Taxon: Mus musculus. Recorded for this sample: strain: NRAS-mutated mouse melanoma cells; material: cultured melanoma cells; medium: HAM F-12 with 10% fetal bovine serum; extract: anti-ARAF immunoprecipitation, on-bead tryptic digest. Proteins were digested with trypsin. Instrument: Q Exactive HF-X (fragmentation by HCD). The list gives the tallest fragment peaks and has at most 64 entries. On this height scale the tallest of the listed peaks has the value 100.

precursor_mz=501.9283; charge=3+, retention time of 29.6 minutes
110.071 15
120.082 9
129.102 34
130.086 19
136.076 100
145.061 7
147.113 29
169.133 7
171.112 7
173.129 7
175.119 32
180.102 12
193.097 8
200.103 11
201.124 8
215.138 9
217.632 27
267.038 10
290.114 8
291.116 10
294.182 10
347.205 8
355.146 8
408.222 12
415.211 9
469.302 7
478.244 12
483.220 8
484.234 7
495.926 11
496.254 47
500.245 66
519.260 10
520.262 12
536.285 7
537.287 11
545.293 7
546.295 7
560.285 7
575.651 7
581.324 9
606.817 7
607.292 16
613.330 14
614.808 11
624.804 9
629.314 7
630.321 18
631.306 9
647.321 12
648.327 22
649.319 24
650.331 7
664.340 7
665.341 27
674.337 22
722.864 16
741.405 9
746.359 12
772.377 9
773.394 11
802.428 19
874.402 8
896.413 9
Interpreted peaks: 175.119 is y1 | 347.205 is y3 | 478.244 is y4 | 483.220 is b4-NH3 | 495.926 is prec-H2O+++ | 496.254 is prec-NH3+++ | 500.245 is b4 | 560.285 is y9++ | 607.292 is y5 | 613.330 is b5 | 614.808 is b10++ | 624.804 is y10++ | 674.337 is y11++ | 746.359 is y6-NH3
Suggested sequence: RVEDLQREMATR [near certain]
PTMs: none | Chemical formula: C60H106N22O21S | Calculated monoisotopic mass: 1502.7624 Da | Precursor mass error: +0.5 ppm | Share of listed intensity explained: 29% | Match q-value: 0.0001 | Protein: Phosphatidylinositol-3-phosphate phosphatase MTMR1 (Mtmr1, Q9Z2C4) | Species: Mus musculus | Neutral mass: 1502.763 Da | Order not shown by the fragments: Q6-R7